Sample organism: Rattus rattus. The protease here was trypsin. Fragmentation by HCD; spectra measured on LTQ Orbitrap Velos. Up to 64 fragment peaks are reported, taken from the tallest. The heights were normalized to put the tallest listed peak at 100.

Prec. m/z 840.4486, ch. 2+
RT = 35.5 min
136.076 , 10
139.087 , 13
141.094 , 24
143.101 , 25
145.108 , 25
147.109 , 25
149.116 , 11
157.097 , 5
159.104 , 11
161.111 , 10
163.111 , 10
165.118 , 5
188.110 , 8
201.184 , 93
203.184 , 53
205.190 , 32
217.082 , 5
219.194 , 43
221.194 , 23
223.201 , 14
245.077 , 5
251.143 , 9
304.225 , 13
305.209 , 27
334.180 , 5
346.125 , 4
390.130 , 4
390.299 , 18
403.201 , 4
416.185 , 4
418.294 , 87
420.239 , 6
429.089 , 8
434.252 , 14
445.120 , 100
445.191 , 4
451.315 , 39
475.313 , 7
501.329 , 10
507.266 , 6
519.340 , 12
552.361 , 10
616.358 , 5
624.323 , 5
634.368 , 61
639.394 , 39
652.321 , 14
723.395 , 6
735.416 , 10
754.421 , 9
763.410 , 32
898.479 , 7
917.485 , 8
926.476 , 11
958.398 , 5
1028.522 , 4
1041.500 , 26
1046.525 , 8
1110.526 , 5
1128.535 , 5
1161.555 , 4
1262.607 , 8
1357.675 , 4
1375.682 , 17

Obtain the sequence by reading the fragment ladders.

The precursor is at m/z 840.4486, its charge is 2+, and its neutral mass is 1678.883 Da.

y ions, from the C-terminus, starting at water plus a proton (19.018):
y1 451.315: +432.297 = K(+304.21)
y2 552.361: +101.046 = T
y3 639.394: +87.033 = S
y4 754.421: +115.027 = D
y5 917.485: +163.064 = Y
y6 1046.525: +129.040 = E
y7 1161.555: +115.030 = D
y8 1262.607: +101.052 = T
From the last y ion to the whole peptide (MH+): 417.28 = L/I with the terminal +304.21

b ions in order from the N-terminus, measured from a proton (1.007):
b1 418.294: +417.287 = L/I with the terminal +304.21
b2 519.340: +101.046 = T
b3 634.368: +115.028 = D
b4 763.410: +129.042 = E
b5 926.476: +163.066 = Y
b6 1041.500: +115.024 = D
b7 1128.535: +87.035 = S
Whole peptide (MH+, less water) minus the last b ion: 533.34 = maybe K(+304.21) + T; order not shown

(itraq8)-LTDEYDSTK(itraq8), calculated mass 1678.888 Da, is the peptide that was matched. The mass differences alone cannot distinguish L from I.

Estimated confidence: confident, 99%
Interpreted peaks: {"136.076": "imm(Y)", "305.209": "whole tag", "346.125": "internal TDE", "390.299": "a1", "418.294": "b1", "451.315": "y1", "501.329": "b2-H2O", "519.340": "b2", "552.361": "y2", "616.358": "b3-H2O", "634.368": "b3", "639.394": "y3", "735.416": "a4", "754.421": "y4", "763.410": "b4", "898.479": "a5", "917.485": "y5", "926.476": "b5", "1028.522": "y6-H2O", "1041.500": "b6", "1046.525": "y6", "1110.526": "b7-H2O", "1128.535": "b7", "1161.555": "y7", "1262.607": "y8"}